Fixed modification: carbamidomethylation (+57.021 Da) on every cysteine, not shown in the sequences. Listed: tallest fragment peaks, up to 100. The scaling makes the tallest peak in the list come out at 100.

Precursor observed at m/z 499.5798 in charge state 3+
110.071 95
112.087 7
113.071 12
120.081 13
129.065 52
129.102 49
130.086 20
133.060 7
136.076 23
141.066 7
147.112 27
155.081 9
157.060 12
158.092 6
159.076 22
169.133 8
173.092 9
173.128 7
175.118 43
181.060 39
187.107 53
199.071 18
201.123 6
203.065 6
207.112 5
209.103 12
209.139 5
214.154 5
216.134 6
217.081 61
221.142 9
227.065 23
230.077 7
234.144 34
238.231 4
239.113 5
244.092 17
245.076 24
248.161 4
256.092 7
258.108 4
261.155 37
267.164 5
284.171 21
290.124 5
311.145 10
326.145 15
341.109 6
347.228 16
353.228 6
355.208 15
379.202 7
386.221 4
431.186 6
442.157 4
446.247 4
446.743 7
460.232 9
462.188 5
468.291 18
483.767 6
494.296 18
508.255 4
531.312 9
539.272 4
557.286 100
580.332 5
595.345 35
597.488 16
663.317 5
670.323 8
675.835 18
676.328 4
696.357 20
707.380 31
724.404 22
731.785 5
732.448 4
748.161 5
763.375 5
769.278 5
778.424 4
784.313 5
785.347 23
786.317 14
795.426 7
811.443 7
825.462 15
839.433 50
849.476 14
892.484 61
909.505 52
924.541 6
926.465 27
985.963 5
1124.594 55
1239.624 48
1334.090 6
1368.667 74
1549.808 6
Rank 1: GAEDNTPVRPPGMR (0.99)
Chemical formula: C61H101N21O21S
Error: -1.7 ppm
Backbone bonds with an ion: 7 of 13
Source protein: T-complex protein 1 subunit eta (A0A3Q0KPW4)
Observed mass: 1495.718 Da
Order taken from the database: G1-A2, N5-T6, P7-R9, P11-M13
Fragment assignments:
ion	m/z
immonium R-NH3	112.087
b2	129.065
y1-NH3	158.092
y1	175.118
b3	258.108
internal PVR	353.228
y8-NH3(2+)	446.743
y4	460.232
y5	557.286
y12-H2O(2+)	675.835
y12-NH3(2+)	676.328
y6-NH3	696.357
y7-NH3	795.426
y8-NH3	892.484
y8	909.505
y10	1124.594
y11	1239.624
y12	1368.667

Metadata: The sample originates from Schistosoma mansoni. Recorded for this sample: material: esophageal fragment of adult worm; time: adult, 45 days after mouse infection. The proteins were cleaved with trypsin. Spectrometer: Q Exactive HF.